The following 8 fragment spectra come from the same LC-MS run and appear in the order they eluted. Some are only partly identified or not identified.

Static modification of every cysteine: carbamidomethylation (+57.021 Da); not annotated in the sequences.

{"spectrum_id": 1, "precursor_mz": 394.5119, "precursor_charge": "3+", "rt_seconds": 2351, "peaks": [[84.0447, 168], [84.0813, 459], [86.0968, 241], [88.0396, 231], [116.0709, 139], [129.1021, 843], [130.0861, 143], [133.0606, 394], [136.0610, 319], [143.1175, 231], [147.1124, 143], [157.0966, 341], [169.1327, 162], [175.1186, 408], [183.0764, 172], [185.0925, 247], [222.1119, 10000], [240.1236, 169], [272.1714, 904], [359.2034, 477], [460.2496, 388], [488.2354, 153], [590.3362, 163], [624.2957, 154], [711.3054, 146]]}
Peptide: SPVVS[+79.9663]GDTSPR
P(correct): 0.90
Next best: S[+79.9663]PVVSGDTSPR 0.05
Same sequence; the site is what is uncertain.
PTMs: phosphorylation on S5; Molecular formula: C45H77N14O21P; Calculated monoisotopic mass: 1180.5125 Da; Residues whose order the peaks leave open: S1-P2, V3-D7
Explained peaks, taking the likeliest candidate: 88.04 D immonium | 157.10 a2 | 175.12 y1 | 185.09 b2 | 272.17 y2 | 359.20 y3 | 460.25 y4 | 624.30 b7-H3PO4

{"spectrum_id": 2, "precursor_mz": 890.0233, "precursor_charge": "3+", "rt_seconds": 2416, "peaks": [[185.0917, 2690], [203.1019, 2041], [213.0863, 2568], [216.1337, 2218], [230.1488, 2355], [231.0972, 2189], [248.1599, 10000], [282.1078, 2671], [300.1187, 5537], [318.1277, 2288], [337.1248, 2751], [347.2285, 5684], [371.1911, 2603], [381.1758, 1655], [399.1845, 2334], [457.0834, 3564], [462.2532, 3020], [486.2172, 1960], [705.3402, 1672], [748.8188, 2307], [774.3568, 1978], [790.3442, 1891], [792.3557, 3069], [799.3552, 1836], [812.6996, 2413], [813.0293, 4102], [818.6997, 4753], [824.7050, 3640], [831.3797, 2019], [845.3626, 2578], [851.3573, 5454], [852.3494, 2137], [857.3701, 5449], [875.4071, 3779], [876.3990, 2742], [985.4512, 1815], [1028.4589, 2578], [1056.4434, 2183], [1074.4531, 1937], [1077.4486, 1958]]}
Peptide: ETSVSKEDT[+79.9663]DHEEKTS[+79.9663]NEDVTK
P(correct): 0.65
Next best: ETSVS[+79.9663]KEDTDHEEKTS[+79.9663]NEDVTK 0.25
Same sequence; the site is what is uncertain.
Protein's organism: Macaca mulatta
Explained peaks, taking the likeliest candidate: 203.10 a2 | 213.09 b2-H2O | 216.13 internal SK | 230.15 y2-H2O | 231.10 b2 | 248.16 y2 | 300.12 b3-H2O | 318.13 b3 | 347.23 y3 | 399.18 b4-H2O | 462.25 y4 | 486.22 b5-H2O | 705.34 y6 | 748.82 y12++ | 774.36 y7-H3PO4 | 799.36 b14-H3PO4++ | 857.37 prec-H3PO4+++ | 875.41 y8-H3PO4 | 876.40 b8 | 1074.45 b10-H3PO4 | 1077.45 y18-H3PO4++

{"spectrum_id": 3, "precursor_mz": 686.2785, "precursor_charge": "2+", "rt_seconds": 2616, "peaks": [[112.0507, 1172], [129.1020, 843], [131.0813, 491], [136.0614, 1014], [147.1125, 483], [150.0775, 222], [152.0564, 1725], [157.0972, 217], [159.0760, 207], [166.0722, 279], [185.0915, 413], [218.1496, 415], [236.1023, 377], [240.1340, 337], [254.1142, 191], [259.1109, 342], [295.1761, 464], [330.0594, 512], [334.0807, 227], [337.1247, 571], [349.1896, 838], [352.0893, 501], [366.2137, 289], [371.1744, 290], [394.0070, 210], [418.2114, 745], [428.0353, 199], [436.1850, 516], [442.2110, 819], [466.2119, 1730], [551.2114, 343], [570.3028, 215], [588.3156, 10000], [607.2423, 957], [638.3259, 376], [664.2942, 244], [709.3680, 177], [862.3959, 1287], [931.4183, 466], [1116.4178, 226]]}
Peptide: SAPSS[+79.9663]PTLDCEK
P(correct): 0.98
PTMs: phosphorylation on S5; Molecular formula: C52H87N14O25PS; Calculated monoisotopic mass: 1370.5425 Da; Residues whose order the peaks leave open: S1-A2, S4-S5, P6-T7, C10-E11
Explained peaks: 129.10 y1-H2O | 131.08 a2 | 147.11 y1 | 159.08 b2 | 334.08 internal PSS[+79.9663]-H2O | 352.09 internal PSS[+79.9663] | 436.19 y3 | 466.21 y8-H3PO4++ | 551.21 y4 | 607.24 y10++ | 664.29 y5 | 862.40 y7 | 931.42 y8-H3PO4 | 1116.42 y9

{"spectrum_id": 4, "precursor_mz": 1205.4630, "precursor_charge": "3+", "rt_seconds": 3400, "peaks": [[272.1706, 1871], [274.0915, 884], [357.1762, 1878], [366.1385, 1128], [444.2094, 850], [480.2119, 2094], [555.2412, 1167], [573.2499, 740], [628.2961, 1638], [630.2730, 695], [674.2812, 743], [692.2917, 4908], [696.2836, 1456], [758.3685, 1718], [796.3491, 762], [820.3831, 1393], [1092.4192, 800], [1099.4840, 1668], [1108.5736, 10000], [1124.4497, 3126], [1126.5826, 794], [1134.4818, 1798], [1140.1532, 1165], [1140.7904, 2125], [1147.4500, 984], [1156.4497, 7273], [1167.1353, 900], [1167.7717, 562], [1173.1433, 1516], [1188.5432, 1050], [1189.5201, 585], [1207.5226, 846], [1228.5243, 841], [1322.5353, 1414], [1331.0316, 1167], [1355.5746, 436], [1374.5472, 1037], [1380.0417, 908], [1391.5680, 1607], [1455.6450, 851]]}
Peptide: NLESEGKPEDEGS[+79.9663]TEDEAKS[+79.9663]DEEEKPDM[+15.9949]EGK
P(correct): 0.55
Next best: NLESEGKPEDEGST[+79.9663]EDEAKS[+79.9663]DEEEKPDM[+15.9949]EGK 0.30
Same sequence; the site is what is uncertain.
Protein's organism: Macaca mulatta
Explained peaks, taking the likeliest candidate: 357.18 b3 | 444.21 b4 | 480.21 y4 | 555.24 b5-H2O | 573.25 b5 | 628.30 y6-CH4SO | 630.27 b6 | 674.28 y6-H2O | 692.29 y6 | 696.28 y12-H3PO4++ | 758.37 b7 | 820.38 y7 | 1099.48 b10 | 1189.52 y10-H2O | 1207.52 y10 | 1228.52 b11 | 1322.54 y11 | 1380.04 y24-H3PO4++ | 1391.57 y12-H3PO4

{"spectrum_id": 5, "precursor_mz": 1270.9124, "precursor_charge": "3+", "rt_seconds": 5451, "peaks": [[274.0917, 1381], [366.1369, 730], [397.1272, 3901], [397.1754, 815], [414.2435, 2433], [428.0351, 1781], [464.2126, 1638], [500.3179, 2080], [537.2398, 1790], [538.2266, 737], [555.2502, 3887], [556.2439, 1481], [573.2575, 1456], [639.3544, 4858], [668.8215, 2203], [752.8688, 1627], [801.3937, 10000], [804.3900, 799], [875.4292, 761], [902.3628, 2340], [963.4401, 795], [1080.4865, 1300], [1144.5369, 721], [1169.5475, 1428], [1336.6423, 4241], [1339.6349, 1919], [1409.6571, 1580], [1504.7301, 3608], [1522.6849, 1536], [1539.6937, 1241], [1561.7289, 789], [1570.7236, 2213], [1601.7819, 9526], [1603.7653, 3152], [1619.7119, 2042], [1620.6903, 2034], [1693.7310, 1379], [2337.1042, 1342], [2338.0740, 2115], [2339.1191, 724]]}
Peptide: AGQGTSAPPEAS[+79.9663]PTAAPESSTSFPPAPTSGMSHPQPAAR
P(correct): 0.45
Explained peaks: 397.18 b5-H2O | 414.24 y4 | 555.25 b7-H2O | 556.24 b7-NH3 | 573.26 b7 | 639.35 y6 | 668.82 y13++ | 752.87 y15++ | 801.39 y16++ | 1336.64 y13 | 1504.73 y15 | 1522.68 y30++ | 1570.72 y32-H3PO4++ | 1601.78 y16 | 1619.71 y32++ | 2337.10 y23

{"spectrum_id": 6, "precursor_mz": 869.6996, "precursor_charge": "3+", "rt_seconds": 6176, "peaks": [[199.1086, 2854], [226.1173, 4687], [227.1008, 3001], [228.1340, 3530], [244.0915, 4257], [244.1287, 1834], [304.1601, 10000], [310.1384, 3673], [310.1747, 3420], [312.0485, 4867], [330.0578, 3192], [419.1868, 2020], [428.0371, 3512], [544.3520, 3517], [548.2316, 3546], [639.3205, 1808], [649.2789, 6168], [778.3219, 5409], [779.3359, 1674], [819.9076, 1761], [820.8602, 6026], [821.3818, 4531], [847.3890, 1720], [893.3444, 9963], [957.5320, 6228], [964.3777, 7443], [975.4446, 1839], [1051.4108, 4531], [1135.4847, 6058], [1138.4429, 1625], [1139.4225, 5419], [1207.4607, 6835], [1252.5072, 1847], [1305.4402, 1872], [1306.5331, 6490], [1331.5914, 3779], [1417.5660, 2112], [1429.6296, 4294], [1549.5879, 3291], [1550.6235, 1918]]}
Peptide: GSVQFAQEIDQVS[+79.9663]SSADETEDER
P(correct): 0.95
PTMs: phosphorylation on S13; Molecular formula: C102H160N29O49P; Calculated monoisotopic mass: 2606.0657 Da; Residues whose order the peaks leave open: G1-V3, Q4-E8, I9-V12, E22-R23
Explained peaks: 226.12 b3-H2O | 228.13 internal VQ | 244.09 internal DQ | 244.13 b3 | 304.16 y2 | 419.19 y3 | 548.23 y4 | 649.28 y5 | 778.32 y6 | 847.39 b8 | 893.34 y7 | 964.38 y8 | 1051.41 y9 | 1138.44 y10 | 1207.46 y11-H3PO4 | 1305.44 y11 | 1306.53 y12-H3PO4

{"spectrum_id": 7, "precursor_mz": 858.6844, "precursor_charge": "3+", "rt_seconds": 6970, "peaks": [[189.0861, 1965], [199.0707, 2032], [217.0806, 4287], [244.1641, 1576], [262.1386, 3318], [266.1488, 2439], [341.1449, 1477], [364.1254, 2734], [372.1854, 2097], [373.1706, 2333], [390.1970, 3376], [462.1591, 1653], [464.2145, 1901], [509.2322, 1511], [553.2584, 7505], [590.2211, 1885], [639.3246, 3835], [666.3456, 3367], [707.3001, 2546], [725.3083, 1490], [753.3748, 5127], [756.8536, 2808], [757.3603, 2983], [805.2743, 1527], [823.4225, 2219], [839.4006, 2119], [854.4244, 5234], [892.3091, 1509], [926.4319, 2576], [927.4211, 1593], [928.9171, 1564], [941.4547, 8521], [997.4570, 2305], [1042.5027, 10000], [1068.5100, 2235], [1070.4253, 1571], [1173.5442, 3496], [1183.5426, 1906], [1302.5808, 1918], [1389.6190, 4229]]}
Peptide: QSS[+79.9663]PDQVS[+79.9663]PVSEMTSTSLYQDK
P(correct): 0.90
Next best: QS[+79.9663]SPDQVS[+79.9663]PVSEMTSTSLYQDK 0.05
Same sequence; the site is what is uncertain.
PTMs: phosphorylation on S3 and phosphorylation on S8; Molecular formula: C100H162N26O47P2S; Calculated monoisotopic mass: 2573.0282 Da; Residues whose order the peaks leave open: Q1-V10, D21-K22
Explained peaks, taking the likeliest candidate: 189.09 internal TS | 199.07 b2-NH3 | 217.08 internal SE | 262.14 y2 | 341.14 internal PDQ | 364.13 internal VS[+79.9663]P | 372.19 y3-H2O | 373.17 y3-NH3 | 390.20 y3 | 553.26 y4 | 666.35 y5 | 753.37 y6 | 805.27 b7-NH3 | 854.42 y7 | 941.45 y8 | 1042.50 y9 | 1173.54 y10 | 1302.58 y11 | 1389.62 y12

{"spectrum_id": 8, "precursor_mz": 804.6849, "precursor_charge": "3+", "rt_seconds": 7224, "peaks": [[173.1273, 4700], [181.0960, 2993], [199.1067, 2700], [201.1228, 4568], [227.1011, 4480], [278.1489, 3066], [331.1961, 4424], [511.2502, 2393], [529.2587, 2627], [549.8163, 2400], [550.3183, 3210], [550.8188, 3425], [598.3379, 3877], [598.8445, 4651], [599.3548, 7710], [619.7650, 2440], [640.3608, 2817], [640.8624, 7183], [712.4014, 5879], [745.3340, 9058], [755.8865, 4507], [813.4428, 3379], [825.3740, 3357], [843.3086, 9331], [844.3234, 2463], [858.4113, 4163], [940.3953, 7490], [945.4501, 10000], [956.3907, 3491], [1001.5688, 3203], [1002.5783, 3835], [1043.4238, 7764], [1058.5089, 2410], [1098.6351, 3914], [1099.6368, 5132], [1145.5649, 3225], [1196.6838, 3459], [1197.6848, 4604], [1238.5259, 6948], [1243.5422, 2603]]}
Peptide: WPEVSPEDTQSLSLSEES[+79.9663]PSK
P(correct): 0.90
PTMs: phosphorylation on S18; Molecular formula: C100H155N24O43P; Calculated monoisotopic mass: 2411.0417 Da; Residues whose order the peaks leave open: W1-E7, T9-Q10, S11-L12, S15-S18, P19-K21
Explained peaks: 173.13 internal SL-CO | 199.11 internal PE-CO | 201.12 internal SL | 227.10 internal PE | 331.20 y3 | 529.26 y5-H3PO4 | 745.33 y7-H3PO4 | 825.37 b7 | 843.31 y7 | 858.41 y8-H3PO4 | 940.40 b8 | 945.45 y9-H3PO4 | 956.39 y8 | 1043.42 y9 | 1145.56 y11-H3PO4 | 1238.53 b11-H2O | 1243.54 y11

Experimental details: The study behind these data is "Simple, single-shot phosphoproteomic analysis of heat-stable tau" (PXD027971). Species listed for the study: Macaca mulatta and Rattus norvegicus. Conditions of this sample: material: dorsolateral prefrontal cortex; time: 15.5 years of age; age group: young; extract: heat-stable fraction, TiO2 phosphopeptide enrichment. For digestion, trypsin was used. Recorded on Q Exactive.